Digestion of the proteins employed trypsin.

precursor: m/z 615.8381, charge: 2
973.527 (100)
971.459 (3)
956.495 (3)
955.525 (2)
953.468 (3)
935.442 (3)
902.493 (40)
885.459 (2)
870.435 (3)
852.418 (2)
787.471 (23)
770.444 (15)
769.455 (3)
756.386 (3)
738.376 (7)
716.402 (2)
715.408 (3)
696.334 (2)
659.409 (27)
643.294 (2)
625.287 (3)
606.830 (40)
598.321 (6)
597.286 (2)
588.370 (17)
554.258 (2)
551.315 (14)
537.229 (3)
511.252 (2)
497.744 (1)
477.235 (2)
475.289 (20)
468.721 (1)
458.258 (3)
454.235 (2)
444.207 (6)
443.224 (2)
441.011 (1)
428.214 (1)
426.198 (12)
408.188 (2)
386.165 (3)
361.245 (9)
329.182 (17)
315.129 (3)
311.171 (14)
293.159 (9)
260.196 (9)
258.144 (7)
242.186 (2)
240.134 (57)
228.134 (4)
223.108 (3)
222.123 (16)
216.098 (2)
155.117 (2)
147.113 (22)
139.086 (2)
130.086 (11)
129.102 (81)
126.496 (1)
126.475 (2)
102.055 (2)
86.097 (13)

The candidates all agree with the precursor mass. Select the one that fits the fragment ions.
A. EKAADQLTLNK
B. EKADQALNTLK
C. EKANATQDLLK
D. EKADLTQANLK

EKADQALNTLK, labeled B.

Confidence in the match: near certain
Peak labels: 86.097 immonium L/I, 102.055 a1, 129.102 y1-18, 130.086 y1-17, 147.113 y1, 216.098 internal NT, 228.134 internal LN, 240.134 b2-18, 242.186 y2-18, 258.144 b2, 260.196 y2, 311.171 b3-18, 315.129 internal ADQ, 329.182 b3, 361.245 y3, 386.165 internal ADQA, 426.198 b4-18, 428.214 internal DQAL, 443.224 internal KADQ, 444.207 b4, 458.258 y4-17, 475.289 y4, 477.235 b9-18^2, 551.315 y10^2, 554.258 b5-18, 588.370 y5, 606.830 p-18^2, 625.287 b6-18, 659.409 y6, 738.376 b7-18, 756.386 b7, 769.455 y7-18, 770.444 y7-17, 787.471 y7, 852.418 b8-18, 870.435 b8, 885.459 y8-17, 902.493 y8, 953.468 b9-18, 955.525 y9-18, 956.495 y9-17, 973.527 y9